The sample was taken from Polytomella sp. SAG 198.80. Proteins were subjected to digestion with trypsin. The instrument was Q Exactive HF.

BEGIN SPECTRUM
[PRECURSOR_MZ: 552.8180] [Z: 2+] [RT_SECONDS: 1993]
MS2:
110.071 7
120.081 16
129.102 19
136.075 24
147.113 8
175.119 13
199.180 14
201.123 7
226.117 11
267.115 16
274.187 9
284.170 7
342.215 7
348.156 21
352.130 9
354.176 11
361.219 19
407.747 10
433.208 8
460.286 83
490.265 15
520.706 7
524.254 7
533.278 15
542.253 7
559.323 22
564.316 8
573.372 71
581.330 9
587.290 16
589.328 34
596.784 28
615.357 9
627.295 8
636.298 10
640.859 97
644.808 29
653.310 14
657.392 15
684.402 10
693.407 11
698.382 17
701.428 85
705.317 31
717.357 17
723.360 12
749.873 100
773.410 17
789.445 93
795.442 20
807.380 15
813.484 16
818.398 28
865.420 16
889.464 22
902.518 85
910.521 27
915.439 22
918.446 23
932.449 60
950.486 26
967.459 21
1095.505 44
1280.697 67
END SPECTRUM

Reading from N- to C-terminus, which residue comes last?
It is arginine (R).

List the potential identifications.
TTLSLVDLSR
How sure: confident

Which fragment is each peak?
y1 175.119, y4 490.265, y5 589.328, y6-H2O 684.402, y7 789.445, y8 902.518

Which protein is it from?
N-acetyltransferase domain-containing protein (PPAR00522_LOCUS18053, A0A7S0VC10, Polytomella parva), residues 252 to 261.

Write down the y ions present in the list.
y1, y4, y5, y7 and y8.

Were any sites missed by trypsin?
Zero missed sites.